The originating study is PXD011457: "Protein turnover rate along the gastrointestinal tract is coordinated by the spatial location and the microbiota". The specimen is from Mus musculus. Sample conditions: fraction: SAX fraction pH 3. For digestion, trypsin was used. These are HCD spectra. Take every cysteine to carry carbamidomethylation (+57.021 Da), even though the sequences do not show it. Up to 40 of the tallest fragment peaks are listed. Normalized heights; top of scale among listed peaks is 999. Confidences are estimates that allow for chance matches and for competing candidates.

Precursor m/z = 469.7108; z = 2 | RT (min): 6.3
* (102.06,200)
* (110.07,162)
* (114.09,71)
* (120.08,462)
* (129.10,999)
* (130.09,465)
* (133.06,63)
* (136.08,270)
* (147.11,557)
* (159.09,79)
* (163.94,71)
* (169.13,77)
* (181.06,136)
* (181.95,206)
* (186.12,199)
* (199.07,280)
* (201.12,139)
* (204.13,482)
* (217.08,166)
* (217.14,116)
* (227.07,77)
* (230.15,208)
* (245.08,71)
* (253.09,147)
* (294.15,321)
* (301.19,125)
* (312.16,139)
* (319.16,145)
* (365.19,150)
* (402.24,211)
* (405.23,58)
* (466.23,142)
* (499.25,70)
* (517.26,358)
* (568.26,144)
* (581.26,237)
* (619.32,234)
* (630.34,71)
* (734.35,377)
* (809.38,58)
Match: EDIDTAM(ox)K
P(correct): 99%
Alternatives: nothing close
Monoisotopic mass: 937.4063 Da
Cleavages seen: 6 of 7
Order not fixed by the main ion series: E1-D2
Marked peaks: 129.10: y1-H2O | 147.11: y1 | 130.09: y1-NH3 | 517.26: y5-CH4SO | 294.15: y2 | 581.26: y5 | 402.24: y4-CH4SO | 230.15: y2-CH4SO | 102.06: a1 | 217.08: a2 | 365.19: y3 | 466.23: y4 | 301.19: y3-CH4SO | 227.07: b2-H2O | 245.08: b2 | 630.34: y6-CH4SO